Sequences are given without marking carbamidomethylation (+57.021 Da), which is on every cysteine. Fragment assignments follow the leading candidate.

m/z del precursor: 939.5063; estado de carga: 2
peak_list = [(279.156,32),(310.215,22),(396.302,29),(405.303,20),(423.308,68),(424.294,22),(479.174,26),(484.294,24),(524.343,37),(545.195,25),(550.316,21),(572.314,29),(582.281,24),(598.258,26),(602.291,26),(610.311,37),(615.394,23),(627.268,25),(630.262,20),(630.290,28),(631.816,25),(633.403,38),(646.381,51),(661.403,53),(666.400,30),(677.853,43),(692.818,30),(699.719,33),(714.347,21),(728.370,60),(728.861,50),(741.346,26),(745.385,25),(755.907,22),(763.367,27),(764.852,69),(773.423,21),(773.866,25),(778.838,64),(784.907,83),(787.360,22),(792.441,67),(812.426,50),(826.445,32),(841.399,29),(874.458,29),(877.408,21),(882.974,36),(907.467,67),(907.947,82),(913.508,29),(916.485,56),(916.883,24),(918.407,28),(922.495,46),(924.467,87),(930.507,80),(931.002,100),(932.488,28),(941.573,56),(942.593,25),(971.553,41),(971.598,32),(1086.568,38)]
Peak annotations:
y5: 646.381
y8: 971.553
y9: 1086.568
y11^2: 677.853
y12^2: 728.370
y13^2: 784.907
y15^2: 882.974
b3: 310.215
b5: 524.343
b6: 661.403
b7: 792.441
b8: 907.467
b13^2: 745.385
y15-17^2: 874.458
a6: 633.403
prec-18^2: 930.507
prec-17^2: 931.002
Proposed sequence: LPVLTHMDPLDKETLR, near certain
Modified residues: none; Molecular formula: C83H140N22O25S; Bonds covered: 9 of 15; Residues the ladder does not order: P2-V3, P9-D11, K12-E13, T14-R16

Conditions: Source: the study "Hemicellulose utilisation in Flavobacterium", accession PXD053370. Taxon: Flavobacterium sp. F52. Peptides were generated by digestion with trypsin. Acquisition instrument: Orbitrap Fusion.